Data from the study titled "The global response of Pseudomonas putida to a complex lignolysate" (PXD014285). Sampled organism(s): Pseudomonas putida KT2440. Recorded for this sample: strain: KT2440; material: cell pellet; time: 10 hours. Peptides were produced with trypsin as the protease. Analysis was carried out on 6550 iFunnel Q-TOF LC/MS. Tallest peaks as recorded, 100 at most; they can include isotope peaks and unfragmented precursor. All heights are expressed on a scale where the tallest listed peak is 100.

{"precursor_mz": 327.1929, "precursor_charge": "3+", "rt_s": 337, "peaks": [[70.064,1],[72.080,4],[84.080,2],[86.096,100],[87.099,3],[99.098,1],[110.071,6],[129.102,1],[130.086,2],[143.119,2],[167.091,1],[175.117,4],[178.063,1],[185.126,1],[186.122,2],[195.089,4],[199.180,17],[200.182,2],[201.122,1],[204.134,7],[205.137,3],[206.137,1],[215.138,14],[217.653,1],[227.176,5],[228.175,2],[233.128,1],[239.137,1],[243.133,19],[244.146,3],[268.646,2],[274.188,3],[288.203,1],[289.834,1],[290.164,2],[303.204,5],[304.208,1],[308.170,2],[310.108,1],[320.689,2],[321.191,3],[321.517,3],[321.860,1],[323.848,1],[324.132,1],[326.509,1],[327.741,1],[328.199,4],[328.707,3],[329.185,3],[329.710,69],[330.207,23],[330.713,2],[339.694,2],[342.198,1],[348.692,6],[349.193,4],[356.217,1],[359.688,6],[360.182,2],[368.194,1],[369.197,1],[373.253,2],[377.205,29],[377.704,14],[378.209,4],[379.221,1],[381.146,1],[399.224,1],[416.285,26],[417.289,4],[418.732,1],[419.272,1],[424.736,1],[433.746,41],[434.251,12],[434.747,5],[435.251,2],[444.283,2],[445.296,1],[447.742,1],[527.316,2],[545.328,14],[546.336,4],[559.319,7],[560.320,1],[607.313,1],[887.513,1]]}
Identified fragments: imm V = 72.080, imm L/I = 86.096, imm L/I isotope = 87.099, imm H = 110.071, internal GH-CO = 167.091, y1+ = 175.117, internal GH = 195.089, a2+ = 199.180, a2+ isotope = 200.182, b2+ = 227.176, b5++ = 268.646, y2+ = 274.188, internal LGH = 308.170, precursor-H2O+++ = 321.191, precursor-NH3+++ = 321.517, internal HDA = 324.132, y6++ = 348.692, y6++ isotope = 349.193, y7-H2O++ = 368.194, y3+ = 373.253, y7++ = 377.205, y7++ isotope = 377.704, y7++ 2nd isotope = 378.209, y8-H2O++ = 424.736, y8++ = 433.746, y8++ isotope = 434.251, y5+ = 559.319, y5+ isotope = 560.320
ID: LLGHDAVVR (high)
Mods: none | Chemical formula: C43H74N14O12 | Precursor mass error: -4.3 ppm | Bonds covered: 8 of 8 | Protein: Pyrroline-5-carboxylate reductase (proC, Q88GE6) | Position in protein: 104-112 | Protein's organism: Pseudomonas putida | Measured neutral mass: 978.557 Da | Stretches of unproven order: none